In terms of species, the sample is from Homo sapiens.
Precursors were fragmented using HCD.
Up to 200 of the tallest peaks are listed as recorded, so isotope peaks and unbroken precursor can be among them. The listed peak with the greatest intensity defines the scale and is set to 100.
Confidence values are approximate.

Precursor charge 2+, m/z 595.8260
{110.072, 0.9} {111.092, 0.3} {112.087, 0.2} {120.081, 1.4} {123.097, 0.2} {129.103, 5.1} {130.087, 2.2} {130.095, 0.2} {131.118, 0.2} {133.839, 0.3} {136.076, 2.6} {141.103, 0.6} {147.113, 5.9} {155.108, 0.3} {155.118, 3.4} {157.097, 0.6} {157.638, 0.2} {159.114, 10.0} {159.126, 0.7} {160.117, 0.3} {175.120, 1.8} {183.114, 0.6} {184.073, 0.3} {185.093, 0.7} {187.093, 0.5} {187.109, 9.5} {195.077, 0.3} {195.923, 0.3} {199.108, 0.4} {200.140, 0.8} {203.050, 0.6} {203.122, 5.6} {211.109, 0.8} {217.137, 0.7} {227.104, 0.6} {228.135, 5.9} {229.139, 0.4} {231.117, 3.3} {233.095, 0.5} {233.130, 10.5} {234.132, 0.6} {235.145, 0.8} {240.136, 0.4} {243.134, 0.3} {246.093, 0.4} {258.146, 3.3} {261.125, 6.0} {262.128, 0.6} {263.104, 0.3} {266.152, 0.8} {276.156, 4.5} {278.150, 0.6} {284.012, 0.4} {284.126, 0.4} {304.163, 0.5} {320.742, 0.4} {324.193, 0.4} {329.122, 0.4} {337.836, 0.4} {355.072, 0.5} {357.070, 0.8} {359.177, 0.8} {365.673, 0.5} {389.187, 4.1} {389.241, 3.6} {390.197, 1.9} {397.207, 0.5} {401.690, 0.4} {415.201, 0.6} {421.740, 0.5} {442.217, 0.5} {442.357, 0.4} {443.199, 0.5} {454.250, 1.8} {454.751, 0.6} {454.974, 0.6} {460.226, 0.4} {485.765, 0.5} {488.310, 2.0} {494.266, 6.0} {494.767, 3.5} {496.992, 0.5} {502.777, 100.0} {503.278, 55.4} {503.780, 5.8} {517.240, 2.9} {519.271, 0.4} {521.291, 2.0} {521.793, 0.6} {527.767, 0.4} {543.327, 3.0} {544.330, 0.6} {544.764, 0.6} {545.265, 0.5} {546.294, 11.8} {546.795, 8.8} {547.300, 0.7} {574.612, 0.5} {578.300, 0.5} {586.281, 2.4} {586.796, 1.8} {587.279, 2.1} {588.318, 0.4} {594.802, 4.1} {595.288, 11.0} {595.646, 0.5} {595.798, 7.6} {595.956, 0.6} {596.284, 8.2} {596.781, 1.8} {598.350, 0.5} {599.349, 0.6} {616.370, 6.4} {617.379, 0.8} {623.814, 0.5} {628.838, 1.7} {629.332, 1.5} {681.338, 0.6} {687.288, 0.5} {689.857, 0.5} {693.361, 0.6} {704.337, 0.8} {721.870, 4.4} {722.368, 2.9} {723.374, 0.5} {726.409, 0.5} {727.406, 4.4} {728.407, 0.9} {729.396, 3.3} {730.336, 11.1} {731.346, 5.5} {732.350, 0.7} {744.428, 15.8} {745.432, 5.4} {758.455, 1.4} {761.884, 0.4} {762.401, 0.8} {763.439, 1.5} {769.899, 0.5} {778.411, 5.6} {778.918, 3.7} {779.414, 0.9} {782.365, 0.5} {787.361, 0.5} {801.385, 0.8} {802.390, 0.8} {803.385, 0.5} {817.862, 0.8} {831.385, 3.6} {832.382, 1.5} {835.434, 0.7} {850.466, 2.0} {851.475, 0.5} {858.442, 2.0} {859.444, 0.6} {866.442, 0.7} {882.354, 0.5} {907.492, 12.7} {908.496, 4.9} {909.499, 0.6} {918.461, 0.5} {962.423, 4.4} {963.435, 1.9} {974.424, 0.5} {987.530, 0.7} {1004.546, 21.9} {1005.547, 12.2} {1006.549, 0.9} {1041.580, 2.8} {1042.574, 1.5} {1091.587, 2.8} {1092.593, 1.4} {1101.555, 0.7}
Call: VSPYQQVIEK
Match confidence: 0.99
Modifications: none
Formula: C54H87N13O17
Calculated monoisotopic mass: 1189.6343 Da
Error: +2.7 ppm
Explained intensity: 69%
Bonds covered: 9 of 9
Source protein: Eukaryotic translation initiation factor 3 subunit E (EIF3E, P60228)
Location: 398-407
Taxon: Homo sapiens
Precursor neutral mass: 1189.637 Da
What each peak is:
ion	m/z
y1-H2O	129.103
y1-NH3	130.087
imm(Y)	136.076
y1	147.113
internal SP-CO	157.097
a2	159.114
a2 isotope	160.117
internal SP	185.093
b2	187.109
internal QV-CO	200.140
internal QV	228.135
internal QV isotope	229.139
internal PY-CO	233.130
internal PY-CO isotope	234.132
internal IE	243.134
y2-H2O	258.146
internal PY	261.125
internal PY isotope	262.128
b3-H2O	266.152
y2	276.156
internal PYQ	389.187
y3	389.241
y7^2	454.250
y7^2 isotope	454.751
y4	488.310
y8-NH3^2	494.266
y8-NH3^2 isotope	494.767
y8^2	502.777
y8^2 isotope	503.278
y8^2 2nd isotope	503.780
internal PYQQ	517.240
y9^2	546.294
y9^2 isotope	546.795
y9^2 2nd isotope	547.300
y5	616.370
y6-NH3	727.406
y6-NH3 isotope	728.407
internal PYQQVI	729.396
y6	744.428
y6 isotope	745.432
y7	907.492
y7 isotope	908.496
y7 2nd isotope	909.499
y8	1004.546
y8 isotope	1005.547
y8 2nd isotope	1006.549
y9	1091.587
y9 isotope	1092.593